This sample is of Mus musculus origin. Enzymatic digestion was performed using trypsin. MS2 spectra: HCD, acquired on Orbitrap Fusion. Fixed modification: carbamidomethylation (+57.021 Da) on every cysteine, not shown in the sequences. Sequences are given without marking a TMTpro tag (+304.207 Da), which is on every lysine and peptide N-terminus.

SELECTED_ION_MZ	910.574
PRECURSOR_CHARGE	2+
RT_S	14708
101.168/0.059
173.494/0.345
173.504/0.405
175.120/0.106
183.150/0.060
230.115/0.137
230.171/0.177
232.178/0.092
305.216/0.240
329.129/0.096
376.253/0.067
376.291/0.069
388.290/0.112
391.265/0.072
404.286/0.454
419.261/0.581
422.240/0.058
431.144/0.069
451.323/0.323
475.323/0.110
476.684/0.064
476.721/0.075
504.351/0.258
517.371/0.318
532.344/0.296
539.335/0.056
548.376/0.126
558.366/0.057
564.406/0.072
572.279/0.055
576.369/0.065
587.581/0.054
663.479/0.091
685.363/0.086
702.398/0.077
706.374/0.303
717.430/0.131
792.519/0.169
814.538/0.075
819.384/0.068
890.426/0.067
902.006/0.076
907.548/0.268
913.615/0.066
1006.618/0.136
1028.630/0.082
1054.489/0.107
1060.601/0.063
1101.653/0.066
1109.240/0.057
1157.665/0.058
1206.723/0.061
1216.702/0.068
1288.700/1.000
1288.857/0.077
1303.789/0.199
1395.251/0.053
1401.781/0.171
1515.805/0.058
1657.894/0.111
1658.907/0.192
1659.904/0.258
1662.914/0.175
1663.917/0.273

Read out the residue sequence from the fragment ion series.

The precursor at m/z 910.574 with charge 2+ has a neutral mass of 1819.133 Da.

y ladder from the C-terminus, baseline water + proton = 19.018:
y1 451.323: +432.305 = K(+304.21)
y2 564.406: +113.083 = L/I
y3 663.479: +99.073 = V
y4 792.519: +129.040 = E
y5 907.548: +115.029 = maybe D
y6 1006.618: +99.070 = V
y8 1206.723: +200.105 = a gap that could be L/I + S, or T + V
y9 1303.789: +97.066 = P
Whole peptide (MH+) minus the last y ion: 516.35 = a gap that could be L/I + V, after taking off the terminal +304.21

Series: b; read from: N-terminus; start: a proton (1.007):
b1 404.286: +403.279 = V with the terminal +304.21
b2 517.371: +113.085 = L/I
b(n) 814.538: +297.167 = a stretch of undetermined residues
b(n) 913.615: +99.077 = V
b(n) 1028.630: +115.015 = maybe D
b(n) 1157.665: +129.035 = E
What is left from the last b ion to MH+ less water: 644.47 = a stretch of undetermined residues

Sequence with mass gaps: VLP<gap 200.105>V<gap 115.015>EVLK. Each L may be isoleucine.

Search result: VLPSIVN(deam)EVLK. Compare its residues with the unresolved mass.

The gap of 200.105 is SI, calculated 200.116.
The gap of 115.015 is N(deam), calculated 115.027.
The peptide's calculated mass is 1819.132 Da.

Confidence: 99%
Fragment ions: 451.323 -> y1 | 564.406 -> y2 | 663.479 -> y3 | 792.519 -> y4 | 907.548 -> y5 | 1006.618 -> y6 | 1206.723 -> y8 | 1303.789 -> y9 | 404.286 -> b1 | 517.371 -> b2 | 814.538 -> b5 | 913.615 -> b6 | 1028.630 -> b7 | 1157.665 -> b8 | 376.291 -> a1 | 305.216 -> cleaved tag